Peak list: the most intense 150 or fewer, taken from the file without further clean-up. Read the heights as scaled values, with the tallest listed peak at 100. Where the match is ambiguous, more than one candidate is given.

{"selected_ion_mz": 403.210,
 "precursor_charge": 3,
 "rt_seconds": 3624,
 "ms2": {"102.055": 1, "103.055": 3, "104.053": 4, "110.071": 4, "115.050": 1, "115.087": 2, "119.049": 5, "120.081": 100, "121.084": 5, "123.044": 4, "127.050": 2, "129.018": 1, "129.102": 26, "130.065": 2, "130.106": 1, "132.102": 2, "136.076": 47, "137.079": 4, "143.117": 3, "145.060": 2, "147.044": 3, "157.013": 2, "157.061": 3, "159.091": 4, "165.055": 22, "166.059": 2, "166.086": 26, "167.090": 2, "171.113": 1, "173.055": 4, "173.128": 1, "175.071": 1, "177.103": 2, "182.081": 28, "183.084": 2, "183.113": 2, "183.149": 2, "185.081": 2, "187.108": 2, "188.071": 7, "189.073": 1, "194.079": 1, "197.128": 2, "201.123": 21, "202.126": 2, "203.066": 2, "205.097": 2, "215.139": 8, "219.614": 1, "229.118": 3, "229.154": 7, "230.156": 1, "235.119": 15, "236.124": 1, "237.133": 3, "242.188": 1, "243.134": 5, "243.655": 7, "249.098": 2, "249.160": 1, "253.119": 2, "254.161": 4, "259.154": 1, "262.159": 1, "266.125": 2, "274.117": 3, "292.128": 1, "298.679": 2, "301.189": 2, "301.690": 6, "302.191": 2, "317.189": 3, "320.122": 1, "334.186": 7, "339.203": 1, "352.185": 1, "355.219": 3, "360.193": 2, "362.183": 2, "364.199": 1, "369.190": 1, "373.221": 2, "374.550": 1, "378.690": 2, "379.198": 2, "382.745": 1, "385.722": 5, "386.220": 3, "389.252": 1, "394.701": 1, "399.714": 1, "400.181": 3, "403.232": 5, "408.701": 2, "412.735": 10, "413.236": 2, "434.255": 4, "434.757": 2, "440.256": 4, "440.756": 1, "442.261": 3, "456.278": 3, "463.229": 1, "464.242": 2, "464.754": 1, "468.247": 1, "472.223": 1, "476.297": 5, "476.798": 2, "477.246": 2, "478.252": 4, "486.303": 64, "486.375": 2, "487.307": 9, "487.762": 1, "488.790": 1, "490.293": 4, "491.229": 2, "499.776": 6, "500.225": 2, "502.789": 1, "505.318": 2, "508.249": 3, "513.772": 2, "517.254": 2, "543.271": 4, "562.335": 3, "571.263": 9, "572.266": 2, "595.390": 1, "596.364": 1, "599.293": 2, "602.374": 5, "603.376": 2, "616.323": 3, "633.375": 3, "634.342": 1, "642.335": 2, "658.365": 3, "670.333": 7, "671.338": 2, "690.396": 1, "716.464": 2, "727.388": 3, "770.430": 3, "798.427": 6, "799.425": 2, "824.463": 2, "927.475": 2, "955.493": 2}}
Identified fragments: {"104.053": "immonium M", "136.076": "immonium Y", "137.079": "immonium Y iso1", "182.081": "y1", "183.084": "y1 iso1", "201.123": "a2", "202.126": "a2 iso1", "229.118": "b2", "253.119": "y2", "339.203": "b3-H2O", "355.219": "b6^2", "369.190": "internal PRD", "412.735": "b7^2", "413.236": "b7^2 iso1", "456.278": "b4", "478.252": "b8^2", "500.225": "internal PRDM", "513.772": "b9^2", "571.263": "internal PRDMA", "572.266": "internal PRDMA iso1", "824.463": "b7", "955.493": "b8"}
Possible identities:
* DLKVPRDMAY (fairly high)
Formula: C53H86N14O16S
Calculated monoisotopic mass: 1206.6067 Da
Matched intensity: 21%
Source protein: Vacuolar protein sorting-associated protein 33B (VPS33B, Q9H267)
Location: 502-511
Neutral mass: 1206.608 Da
Order not fixed by the main ion series: D1-L2, K3-V4, P5-R6

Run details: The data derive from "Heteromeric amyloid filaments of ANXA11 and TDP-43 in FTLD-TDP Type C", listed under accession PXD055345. The sample derives from Homo sapiens. Recorded for this sample: material: prefrontal cortex, sarkosyl-insoluble filament extract; clinical group: FTLD-TDP type C; extract: sarkosyl-insoluble, chymotrypsin digest; fraction: 2. The sample was digested using chymotrypsin. The mass spectrometer used was Q Exactive Plus, with HCD as the fragmentation method.